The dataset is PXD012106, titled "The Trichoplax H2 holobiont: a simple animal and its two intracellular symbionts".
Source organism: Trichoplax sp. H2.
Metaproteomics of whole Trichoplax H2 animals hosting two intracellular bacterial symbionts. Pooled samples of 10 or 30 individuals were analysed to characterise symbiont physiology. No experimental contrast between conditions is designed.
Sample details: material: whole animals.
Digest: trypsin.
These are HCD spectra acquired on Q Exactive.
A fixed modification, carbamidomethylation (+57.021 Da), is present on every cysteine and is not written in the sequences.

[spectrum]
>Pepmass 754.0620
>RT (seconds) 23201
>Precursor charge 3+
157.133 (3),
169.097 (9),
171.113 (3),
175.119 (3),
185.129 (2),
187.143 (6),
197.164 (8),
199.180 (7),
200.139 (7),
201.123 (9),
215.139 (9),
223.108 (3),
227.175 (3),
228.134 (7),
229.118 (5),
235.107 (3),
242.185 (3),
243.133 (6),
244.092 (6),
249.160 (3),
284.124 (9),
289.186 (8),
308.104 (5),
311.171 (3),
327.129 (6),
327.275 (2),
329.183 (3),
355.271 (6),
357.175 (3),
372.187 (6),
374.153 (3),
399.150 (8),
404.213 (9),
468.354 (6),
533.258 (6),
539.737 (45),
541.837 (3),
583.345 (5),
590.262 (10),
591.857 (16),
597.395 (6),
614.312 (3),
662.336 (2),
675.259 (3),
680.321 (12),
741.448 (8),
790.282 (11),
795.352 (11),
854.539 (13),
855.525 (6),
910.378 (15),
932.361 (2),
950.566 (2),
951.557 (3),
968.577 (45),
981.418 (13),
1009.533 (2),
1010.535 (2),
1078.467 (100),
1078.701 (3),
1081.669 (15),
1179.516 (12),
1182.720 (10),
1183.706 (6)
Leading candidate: KILLESGLNITPADDFEDAAK, 99%
Mods: none
Chemical formula: C100H162N24O35
Calculated mass: 2259.1634 Da
Precursor mass error: +0.3 ppm
From protein: Succinate--CoA ligase [GDP-forming] subunit beta, mitochondrial (TRIADDRAFT_55336, B3RUL6)
Neutral mass: 2259.164 Da
Residues the ladder does not order: K1-I2, S6-G7, A19-K21
Peak labels:
y3 289.19
y4 404.21
y5 533.26
y6 680.32
y7 795.35
y8 910.38
y9 981.42
y10 1078.47
y10^2+ 539.74
y11 1179.52
y11^2+ 590.26
b2 242.19
b3 355.27
b4 468.35
b5 597.40
b7 741.45
b8 854.54
b9 968.58
b10 1081.67
b11 1182.72
b11^2+ 591.86
y2-18 200.14
y2-17 201.12
b9-18 950.57
b9-17 951.56
b11-17^2+ 583.35
a3 327.28
int PA 169.10
int GL 171.11
int IT-28 187.14
int IL-28 199.18
int IT 215.14
int IL 227.18
int LN 228.13
int LE 243.13
int PAD 284.12
int NIT-18 311.17
int NIT 329.18
int SGLN 372.19
int PADD 399.15
int PADDFE 675.26